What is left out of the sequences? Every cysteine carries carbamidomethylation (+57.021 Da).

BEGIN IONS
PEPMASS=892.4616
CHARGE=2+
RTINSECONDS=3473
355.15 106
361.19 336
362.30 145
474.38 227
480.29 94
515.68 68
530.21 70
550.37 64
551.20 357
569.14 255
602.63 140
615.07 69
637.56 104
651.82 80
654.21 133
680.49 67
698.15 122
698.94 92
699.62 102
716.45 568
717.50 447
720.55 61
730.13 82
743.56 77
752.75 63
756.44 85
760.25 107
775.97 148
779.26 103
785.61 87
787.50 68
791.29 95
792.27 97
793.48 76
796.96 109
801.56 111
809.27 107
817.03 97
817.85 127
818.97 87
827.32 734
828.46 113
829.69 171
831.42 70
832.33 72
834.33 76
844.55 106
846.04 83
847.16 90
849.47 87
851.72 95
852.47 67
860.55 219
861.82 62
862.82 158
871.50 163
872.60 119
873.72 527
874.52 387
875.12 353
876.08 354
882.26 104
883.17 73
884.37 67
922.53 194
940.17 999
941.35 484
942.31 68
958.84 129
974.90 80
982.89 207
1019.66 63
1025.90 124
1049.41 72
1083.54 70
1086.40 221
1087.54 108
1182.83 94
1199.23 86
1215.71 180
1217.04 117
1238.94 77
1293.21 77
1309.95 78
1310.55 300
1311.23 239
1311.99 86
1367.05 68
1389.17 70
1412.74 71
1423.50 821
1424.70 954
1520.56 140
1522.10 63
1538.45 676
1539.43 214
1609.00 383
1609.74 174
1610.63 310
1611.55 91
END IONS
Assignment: (+42.01)-AAAVTIEELQNQLDAR
Certainty: very high
Runners-up: nothing close
Chemical formula: C75H126N22O28
Precursor error: -1.4 ppm
Matched intensity: 41%
Source protein: DUF4201 domain-containing protein (Tb11.02.0210, Q386P9)
Location: 2-17
Precursor neutral mass: 1782.909 Da
Peak labels:
| m/z | ion |
|---|---|
| 940.17 | b9 |
| 1423.50 | b13 |
| 827.32 | b8 |
| 1538.45 | b14 |
| 716.45 | y6 |
| 941.35 | b9 isotope |
| 551.20 | b6-H2O |
| 361.19 | y3 |
| 1310.55 | b12 |
| 569.14 | b6 |
| 474.38 | y4 |
| 1086.40 | y9 |
| 1539.43 | b14 isotope |
| 1215.71 | y10 |
| 1609.74 | b15 |
| 1520.56 | b14-H2O |
| 698.15 | b7 or y6-H2O |
| 828.46 | b8 isotope |
| 1087.54 | y9 isotope |
| 809.27 | b8-H2O |
| 355.15 | b4 |
| 844.55 | y7 |

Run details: The specimen is from Trypanosoma brucei. Sample conditions: material: bloodstream-form cells, affinity-purified protein complexes; extract: tandem affinity purification eluate. The enzyme used for digestion was trypsin. The instrument was LTQ Orbitrap, and the fragmentation method was CID. Expect fragment mass errors of up to 0.5 m/z.